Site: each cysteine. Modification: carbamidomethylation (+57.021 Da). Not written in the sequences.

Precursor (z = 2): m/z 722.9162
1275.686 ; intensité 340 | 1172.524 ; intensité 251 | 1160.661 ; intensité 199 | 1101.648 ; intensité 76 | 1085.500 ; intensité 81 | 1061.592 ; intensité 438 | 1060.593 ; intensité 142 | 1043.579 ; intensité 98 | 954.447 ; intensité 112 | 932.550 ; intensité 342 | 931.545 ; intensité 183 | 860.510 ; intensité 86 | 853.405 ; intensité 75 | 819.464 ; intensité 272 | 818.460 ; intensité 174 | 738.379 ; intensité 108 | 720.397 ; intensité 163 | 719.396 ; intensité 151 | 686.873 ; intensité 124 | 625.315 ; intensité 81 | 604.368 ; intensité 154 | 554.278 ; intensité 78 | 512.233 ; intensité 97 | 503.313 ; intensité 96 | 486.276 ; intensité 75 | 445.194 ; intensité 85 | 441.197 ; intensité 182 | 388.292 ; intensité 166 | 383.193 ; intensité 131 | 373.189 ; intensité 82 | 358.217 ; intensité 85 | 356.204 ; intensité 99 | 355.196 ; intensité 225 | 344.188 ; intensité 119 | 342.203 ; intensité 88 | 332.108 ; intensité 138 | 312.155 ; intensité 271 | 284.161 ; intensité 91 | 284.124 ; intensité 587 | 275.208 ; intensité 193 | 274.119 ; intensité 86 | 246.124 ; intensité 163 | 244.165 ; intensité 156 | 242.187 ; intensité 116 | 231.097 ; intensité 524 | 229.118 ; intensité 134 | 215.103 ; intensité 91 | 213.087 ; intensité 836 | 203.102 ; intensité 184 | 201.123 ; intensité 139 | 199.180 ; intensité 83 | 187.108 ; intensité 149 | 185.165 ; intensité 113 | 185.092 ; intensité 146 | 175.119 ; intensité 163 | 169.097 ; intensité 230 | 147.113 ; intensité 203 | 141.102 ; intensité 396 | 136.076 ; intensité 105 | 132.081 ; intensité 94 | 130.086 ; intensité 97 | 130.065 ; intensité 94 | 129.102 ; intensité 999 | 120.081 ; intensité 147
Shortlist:
* TEILQMLLMKPK, probability 0.90
Precursor error: -1.0 ppm
Intensity explained: 28%
Precursor neutral mass: 1443.818 Da
Fragment annotation: 147.11 (y1) | 244.17 (y2) | 860.51 (y7) | 1101.65 (y9) | 231.10 (b2) | 344.19 (b3) | 129.10 (y1-H2O) | 130.09 (y1-NH3) | 486.28 (y4-NH3) | 213.09 (b2-H2O) | 203.10 (a2)

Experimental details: The digest was prepared with trypsin. Recorded with HCD fragmentation (instrument: Orbitrap Exploris 480).